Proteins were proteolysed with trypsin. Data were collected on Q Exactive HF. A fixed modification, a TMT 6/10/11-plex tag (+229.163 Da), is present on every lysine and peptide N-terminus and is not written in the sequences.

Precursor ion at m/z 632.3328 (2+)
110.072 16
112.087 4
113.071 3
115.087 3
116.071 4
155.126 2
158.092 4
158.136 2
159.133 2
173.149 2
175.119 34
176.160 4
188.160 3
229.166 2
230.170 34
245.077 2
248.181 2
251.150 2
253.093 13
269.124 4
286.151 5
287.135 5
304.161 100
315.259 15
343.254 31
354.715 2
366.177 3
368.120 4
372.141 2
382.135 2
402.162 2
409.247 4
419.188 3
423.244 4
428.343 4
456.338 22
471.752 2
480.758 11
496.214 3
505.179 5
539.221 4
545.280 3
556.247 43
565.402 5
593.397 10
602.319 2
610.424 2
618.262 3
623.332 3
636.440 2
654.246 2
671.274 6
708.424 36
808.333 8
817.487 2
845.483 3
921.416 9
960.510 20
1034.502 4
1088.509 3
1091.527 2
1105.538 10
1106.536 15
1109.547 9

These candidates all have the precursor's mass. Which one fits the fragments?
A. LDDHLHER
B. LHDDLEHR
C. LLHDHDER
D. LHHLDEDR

LLHDHDER, choice C. In terms of matched b and y ions, the counts are 7 for A, 4 for B, 17 for C and 7 for D.

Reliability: 0.99
Ion assignments: 304.161 -> y2; 556.247 -> y4; 708.424 -> b4; 175.119 -> y1; 230.170 -> tag ion; 343.254 -> b1; 456.338 -> b2; 960.510 -> b6; 110.072 -> H immonium; 315.259 -> a1; 253.093 -> int HD; 480.758 -> b6 2+; 593.397 -> b3; 921.416 -> y7; 808.333 -> y6; 671.274 -> y5; 505.179 -> int HDHD; 286.151 -> y2-H2O; 565.402 -> a3; 287.135 -> y2-NH3; 539.221 -> y4-NH3; 428.343 -> a2; 423.244 -> b5 2+; 112.087 -> R-NH3 immonium; 158.092 -> y1-NH3; 368.120 -> int DHD; 845.483 -> b5; 419.188 -> y3; 545.280 -> b7 2+; 623.332 -> parent-H2O 2+; 366.177 -> int LHD; 382.135 -> int HDE; 471.752 -> b6-H2O 2+; 251.150 -> int LH; 817.487 -> a5; 402.162 -> y3-NH3; 354.715 -> b4 2+; 654.246 -> y5-NH3; 245.077 -> int DE